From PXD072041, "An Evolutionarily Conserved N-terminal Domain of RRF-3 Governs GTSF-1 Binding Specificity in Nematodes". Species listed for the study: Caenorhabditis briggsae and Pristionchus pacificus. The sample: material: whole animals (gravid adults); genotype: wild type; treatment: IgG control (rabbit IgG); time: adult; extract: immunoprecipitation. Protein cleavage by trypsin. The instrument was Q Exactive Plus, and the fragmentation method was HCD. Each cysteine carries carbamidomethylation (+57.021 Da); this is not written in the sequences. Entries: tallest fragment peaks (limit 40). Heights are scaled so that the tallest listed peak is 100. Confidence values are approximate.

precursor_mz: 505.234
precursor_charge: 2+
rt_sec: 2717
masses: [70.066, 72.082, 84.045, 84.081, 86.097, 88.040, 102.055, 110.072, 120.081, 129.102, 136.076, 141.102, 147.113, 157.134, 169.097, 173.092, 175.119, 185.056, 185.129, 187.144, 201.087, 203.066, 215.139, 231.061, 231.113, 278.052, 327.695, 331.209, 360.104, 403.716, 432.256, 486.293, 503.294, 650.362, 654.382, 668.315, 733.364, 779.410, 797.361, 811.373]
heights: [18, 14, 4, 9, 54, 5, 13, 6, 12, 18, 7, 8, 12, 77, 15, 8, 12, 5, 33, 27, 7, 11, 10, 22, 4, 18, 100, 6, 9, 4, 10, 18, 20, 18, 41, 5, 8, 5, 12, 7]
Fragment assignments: 231.061 b2; 503.294 y5; 650.362 y6; 72.082 immonium V; 102.055 immonium E; 175.119 y1; 120.081 immonium F; 203.066 a2; 432.256 y4; 360.104 b3; 331.209 y3; 88.040 a1; 779.410 y7; 84.045 immonium E-H2O
Leading candidate: DDEFATGVR, probability 0.99
Calculated monoisotopic mass: 1008.4512 Da | Matched intensity: 23% | Cleavages seen: 6 of 8 | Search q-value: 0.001 | From protein: phosphoacetylglucosamine mutase (WBGene00100411, A0A2A6CLX3) | Protein positions: 709-717 | Residues the ladder does not order: G7-V8